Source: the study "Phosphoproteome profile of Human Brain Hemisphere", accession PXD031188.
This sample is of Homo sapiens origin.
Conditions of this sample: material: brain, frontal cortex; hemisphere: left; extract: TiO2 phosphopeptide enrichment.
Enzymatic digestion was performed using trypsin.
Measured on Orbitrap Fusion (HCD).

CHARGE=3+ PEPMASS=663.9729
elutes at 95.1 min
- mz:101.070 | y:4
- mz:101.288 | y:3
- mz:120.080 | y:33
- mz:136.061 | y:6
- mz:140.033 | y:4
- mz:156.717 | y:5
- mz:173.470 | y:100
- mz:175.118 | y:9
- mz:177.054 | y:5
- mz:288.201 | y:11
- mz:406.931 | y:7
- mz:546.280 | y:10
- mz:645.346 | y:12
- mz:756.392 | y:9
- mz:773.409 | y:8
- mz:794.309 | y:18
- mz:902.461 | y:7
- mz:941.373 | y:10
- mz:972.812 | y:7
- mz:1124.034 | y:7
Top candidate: DRFMDEFFEQVEEIR (99%)
Precursor mass error: +1.5 ppm | Intensity explained: 47% | Protein match: Syntaxin-1A (STX1A, Q16623) | Residues: 27-41
Peak labels: 101.07: Imm-Q; 120.08: Imm-F; 175.12: y1; 288.20: y2; 546.28: y4; 645.35: y5; 756.39: y6-NH3; 773.41: y6; 794.31: b6; 902.46: y7; 941.37: b7